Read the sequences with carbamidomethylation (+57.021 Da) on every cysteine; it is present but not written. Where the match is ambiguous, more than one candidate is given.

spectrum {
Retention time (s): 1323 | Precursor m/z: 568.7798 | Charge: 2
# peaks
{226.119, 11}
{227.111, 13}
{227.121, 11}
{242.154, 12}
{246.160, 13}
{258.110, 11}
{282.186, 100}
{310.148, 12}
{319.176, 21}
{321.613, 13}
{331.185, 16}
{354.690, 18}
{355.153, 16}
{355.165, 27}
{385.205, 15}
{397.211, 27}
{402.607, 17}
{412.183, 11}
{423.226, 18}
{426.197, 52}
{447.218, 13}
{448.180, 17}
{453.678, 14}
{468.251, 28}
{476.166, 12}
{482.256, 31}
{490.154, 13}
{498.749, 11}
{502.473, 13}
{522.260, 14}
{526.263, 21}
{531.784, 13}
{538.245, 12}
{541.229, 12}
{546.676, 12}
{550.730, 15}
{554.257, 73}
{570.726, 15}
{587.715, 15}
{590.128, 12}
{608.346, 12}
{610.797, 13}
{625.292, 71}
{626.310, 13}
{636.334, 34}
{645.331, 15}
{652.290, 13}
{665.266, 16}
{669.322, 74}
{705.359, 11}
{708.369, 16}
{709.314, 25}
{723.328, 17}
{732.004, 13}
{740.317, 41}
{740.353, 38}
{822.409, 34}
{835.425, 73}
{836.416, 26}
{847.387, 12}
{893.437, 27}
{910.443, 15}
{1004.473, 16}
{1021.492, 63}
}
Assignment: GEPIAPQEAQP
Assignment confidence: high
Could also be: none found
Formula: C49H77N13O18 | Precursor mass error: -5.2 ppm | Share of listed intensity explained: 42% | Cleavages seen: 5 of 10 | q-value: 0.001 | Species: Caulobacter vibrioides | Order taken from the database: G1-I4, P6-E8
Matched peaks:
y2-H2O: 226.12
int PQE: 355.17
b4: 397.21
y4-H2O: 426.20
b5: 468.25
y5-H2O: 554.26
int PIAPQE: 636.33
y6-NH3: 652.29
y6: 669.32
y7-NH3: 723.33
y7: 740.35
b8: 822.41
y8-H2O: 835.43
y8-NH3: 836.42
b9: 893.44
b10-NH3: 1004.47
b10: 1021.49

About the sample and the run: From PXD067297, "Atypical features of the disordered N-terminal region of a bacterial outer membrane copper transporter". The sample is from Caulobacter vibrioides NA1000. Sample details: strain: NA1000; medium: PYE. Enzyme used for proteolysis: trypsin. The spectra were recorded on timsTOF Pro.